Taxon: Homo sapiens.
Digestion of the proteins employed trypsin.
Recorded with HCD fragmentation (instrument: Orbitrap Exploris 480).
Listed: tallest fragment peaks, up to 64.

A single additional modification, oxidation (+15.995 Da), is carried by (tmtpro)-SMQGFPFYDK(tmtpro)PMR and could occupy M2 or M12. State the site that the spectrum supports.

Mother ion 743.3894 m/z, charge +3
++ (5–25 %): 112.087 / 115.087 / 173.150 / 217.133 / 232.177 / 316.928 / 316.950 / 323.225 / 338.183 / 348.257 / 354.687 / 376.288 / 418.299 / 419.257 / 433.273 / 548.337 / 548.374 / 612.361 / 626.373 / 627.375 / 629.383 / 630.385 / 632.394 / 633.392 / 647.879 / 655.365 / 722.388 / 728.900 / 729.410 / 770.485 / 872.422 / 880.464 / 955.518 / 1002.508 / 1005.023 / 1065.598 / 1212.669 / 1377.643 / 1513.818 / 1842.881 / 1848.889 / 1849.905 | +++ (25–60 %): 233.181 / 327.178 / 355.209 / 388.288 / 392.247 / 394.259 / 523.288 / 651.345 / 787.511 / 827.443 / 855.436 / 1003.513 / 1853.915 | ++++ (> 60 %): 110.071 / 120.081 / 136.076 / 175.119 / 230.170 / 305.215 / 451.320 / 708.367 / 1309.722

Placement on M12 fits b3 at 651.345, b4 at 708.367 and b5 at 855.436; placement on M2 does not. Site = M12; peptide = (tmtpro)-SMQGFPFYDK(tmtpro)PM(ox)R.

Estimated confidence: very high, 99%
Fragment ions: immonium F (120.081) | y1 (175.119) | immonium Y (136.076) | whole tag (305.215) | b4 (708.367) | y8-CH4SO (1309.722) | y4-CH4SO (787.511) | b5 (855.436) | b1 (392.247) | b3 (651.345) | a5 (827.443) | b2 (523.288) | y3-CH4SO (355.209) | y10-CH4SO (1513.818) | y7-CH4SO (1212.669) | b9 (1377.643) | immonium R-NH3 (112.087) | internal-PFYDK(tmtpro) (955.518) | y6-CH4SO (1065.598)